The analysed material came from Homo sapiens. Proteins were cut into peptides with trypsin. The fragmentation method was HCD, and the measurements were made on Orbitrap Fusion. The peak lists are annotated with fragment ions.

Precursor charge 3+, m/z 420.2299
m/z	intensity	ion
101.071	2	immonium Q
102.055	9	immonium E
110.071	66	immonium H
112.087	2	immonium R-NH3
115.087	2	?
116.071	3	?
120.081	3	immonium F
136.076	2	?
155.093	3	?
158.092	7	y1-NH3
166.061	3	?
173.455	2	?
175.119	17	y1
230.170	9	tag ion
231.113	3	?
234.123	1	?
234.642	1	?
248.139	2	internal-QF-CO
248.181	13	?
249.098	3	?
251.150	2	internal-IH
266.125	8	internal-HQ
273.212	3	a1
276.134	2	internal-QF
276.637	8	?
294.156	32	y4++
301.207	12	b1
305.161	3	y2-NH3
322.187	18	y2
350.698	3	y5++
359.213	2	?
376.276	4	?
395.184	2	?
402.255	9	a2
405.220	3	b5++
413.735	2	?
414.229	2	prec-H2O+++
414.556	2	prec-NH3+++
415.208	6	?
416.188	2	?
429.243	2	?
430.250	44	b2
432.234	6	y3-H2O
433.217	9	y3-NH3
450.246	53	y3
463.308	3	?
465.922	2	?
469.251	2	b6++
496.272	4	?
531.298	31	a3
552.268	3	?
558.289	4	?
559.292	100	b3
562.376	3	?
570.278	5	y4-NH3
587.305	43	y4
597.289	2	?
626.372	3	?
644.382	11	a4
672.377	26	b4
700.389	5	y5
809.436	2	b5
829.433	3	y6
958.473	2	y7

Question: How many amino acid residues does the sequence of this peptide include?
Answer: 8 amino acid residues.

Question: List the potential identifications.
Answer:
1) [+229.1629]-AEEIHQFR [99%]

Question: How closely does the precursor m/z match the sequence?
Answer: With a calculated m/z of 420.2296, the error comes to +0.8 ppm.

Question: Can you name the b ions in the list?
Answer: b1, b2, b3, b4, b5 and b6.